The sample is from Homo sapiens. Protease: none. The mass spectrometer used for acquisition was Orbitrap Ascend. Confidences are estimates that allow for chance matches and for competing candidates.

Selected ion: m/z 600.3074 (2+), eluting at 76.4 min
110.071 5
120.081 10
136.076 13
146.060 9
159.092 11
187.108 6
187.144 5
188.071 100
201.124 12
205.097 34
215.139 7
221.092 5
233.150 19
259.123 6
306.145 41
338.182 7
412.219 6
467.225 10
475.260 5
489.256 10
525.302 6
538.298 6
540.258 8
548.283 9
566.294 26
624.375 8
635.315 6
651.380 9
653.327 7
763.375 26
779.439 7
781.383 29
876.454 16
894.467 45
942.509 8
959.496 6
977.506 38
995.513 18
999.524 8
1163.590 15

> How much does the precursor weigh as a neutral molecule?
1198.600 Da [(m/z − 1.00728) × 2].

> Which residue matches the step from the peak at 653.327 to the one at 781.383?
The peaks are 128.056 apart, matching glutamine (Q) with residue mass 128.059.

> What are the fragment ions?
b8 (894.467), y2 (306.145), b9-18 (977.506), y1 (205.097), b7 (781.383), b7-18 (763.375), b5 (566.294), b9 (995.513), b8-18 (876.454), a2 (201.124), immonium W (159.092), b9-18(2+) (489.256), b4 (467.225), b5-18 (548.283), VTH internal (338.182), LT internal (215.139), b6 (653.327), a5 (538.298), b6-18 (635.315), VS internal (187.108), immonium H (110.071), LT-28 internal (187.144)

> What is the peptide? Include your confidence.
EVTHVSQLTW [99%]

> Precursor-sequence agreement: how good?
m/z calculated: 600.3064. Resulting error: +1.7 ppm.